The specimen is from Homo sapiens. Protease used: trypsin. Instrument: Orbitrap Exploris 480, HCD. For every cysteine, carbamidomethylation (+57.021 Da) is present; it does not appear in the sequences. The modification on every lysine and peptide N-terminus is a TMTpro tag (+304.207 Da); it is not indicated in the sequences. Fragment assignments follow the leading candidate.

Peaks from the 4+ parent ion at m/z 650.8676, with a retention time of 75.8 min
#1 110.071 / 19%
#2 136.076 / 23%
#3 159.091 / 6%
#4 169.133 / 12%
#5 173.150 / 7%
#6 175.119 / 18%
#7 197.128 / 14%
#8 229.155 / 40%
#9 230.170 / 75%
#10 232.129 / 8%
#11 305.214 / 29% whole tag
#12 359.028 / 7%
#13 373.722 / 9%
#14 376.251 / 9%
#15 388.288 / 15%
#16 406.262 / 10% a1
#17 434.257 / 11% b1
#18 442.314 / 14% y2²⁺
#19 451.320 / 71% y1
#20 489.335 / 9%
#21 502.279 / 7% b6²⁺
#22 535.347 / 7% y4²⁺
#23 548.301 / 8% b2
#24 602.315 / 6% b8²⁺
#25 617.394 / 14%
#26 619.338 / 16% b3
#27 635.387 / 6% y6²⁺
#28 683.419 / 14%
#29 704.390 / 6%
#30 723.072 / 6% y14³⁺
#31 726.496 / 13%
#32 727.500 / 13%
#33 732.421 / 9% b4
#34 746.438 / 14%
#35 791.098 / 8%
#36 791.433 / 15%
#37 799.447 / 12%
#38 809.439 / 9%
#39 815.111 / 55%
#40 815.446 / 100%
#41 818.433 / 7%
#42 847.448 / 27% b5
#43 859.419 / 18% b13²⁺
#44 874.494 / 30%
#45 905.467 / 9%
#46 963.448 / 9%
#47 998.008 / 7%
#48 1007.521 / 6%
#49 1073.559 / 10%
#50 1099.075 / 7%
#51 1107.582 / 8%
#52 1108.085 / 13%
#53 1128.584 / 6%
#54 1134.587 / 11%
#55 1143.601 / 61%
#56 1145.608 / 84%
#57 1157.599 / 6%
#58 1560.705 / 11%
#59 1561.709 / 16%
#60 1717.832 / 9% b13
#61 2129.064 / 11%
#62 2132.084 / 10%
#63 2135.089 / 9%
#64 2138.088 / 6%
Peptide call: ENAIDRAEQAEADKK
Confidence: uncertain
Also possible: ENALDRAEQAEADKK (uncertain)
The sequence fits with Ile and with Leu.
Measured neutral mass: 2599.441 Da